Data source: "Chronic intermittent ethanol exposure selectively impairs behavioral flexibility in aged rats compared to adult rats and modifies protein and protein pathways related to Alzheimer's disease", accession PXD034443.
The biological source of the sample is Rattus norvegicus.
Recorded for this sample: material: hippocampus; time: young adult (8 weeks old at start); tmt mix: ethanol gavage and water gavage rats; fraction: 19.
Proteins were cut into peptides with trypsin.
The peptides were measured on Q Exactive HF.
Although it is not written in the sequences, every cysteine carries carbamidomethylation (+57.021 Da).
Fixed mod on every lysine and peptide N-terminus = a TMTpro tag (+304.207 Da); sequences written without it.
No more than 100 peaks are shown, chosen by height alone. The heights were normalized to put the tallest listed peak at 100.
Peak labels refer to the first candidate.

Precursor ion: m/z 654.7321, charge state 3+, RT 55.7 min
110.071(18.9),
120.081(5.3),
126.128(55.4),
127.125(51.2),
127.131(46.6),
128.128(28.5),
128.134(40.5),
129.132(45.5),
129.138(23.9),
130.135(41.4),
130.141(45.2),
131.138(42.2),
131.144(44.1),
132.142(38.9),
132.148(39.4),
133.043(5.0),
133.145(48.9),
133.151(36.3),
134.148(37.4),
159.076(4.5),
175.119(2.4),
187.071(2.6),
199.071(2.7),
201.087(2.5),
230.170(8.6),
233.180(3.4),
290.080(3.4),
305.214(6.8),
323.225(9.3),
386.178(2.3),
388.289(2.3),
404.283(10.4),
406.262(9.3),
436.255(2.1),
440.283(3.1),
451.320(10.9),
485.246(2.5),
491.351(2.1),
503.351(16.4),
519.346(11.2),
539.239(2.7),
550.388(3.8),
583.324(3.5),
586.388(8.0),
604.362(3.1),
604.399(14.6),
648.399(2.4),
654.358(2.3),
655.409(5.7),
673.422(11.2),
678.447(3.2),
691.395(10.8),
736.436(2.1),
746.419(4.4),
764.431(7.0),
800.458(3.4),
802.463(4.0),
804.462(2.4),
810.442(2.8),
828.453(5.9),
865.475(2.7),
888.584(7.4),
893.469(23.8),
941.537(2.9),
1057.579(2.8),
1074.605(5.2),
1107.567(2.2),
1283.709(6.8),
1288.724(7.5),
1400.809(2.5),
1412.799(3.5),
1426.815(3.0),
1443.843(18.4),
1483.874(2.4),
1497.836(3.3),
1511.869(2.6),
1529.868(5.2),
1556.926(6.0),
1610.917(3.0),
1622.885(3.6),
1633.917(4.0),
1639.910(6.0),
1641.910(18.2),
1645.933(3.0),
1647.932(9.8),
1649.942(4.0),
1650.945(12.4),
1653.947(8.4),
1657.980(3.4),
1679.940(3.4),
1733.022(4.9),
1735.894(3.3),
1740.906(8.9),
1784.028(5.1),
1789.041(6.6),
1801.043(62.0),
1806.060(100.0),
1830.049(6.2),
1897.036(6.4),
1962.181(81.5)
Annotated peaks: 451.320 [y1 +K]; 550.388 [y2 +V]; 678.447 [y3 +Q]; 888.584 [y5 +PI]; 1443.843 [y10]; 1556.926 [y11 +L]; 406.262 [b1 +T]; 519.346 [b2 +L]; 673.422 [b4 +PG]; 804.462 [b5 +M]; 1074.605 [b7 +NR]; 1412.799 [b10 +PIQ]; 1511.869 [b11 +V]; 1426.815 [y10-NH3]; 1057.579 [b7-NH3]; 491.351 [a2]; 1483.874 [a11]; 1962.181 [p]; 305.214 [intact tag]; 126.128 [reporter]; 127.125 [reporter]; 127.131 [reporter]; 128.128 [reporter]; 128.134 [reporter]; 129.132 [reporter]; 129.138 [reporter]; 130.135 [reporter]; 130.141 [reporter]; 131.138 [reporter]; 131.144 [reporter]; 132.142 [reporter]; 132.148 [reporter]; 133.145 [reporter]; 133.151 [reporter]; 134.148 [reporter]
Top hit: TLPGMNRPIQVK - probable, 90%
Formula: C75[13C]14H154N20[15N]4O22S
Theoretical neutral mass: 1961.1741 Da
Explained intensity: 62%
Precursor neutral mass: 1961.174 Da
Residues whose order the peaks leave open: P3-G4, N6-R7, P8-I9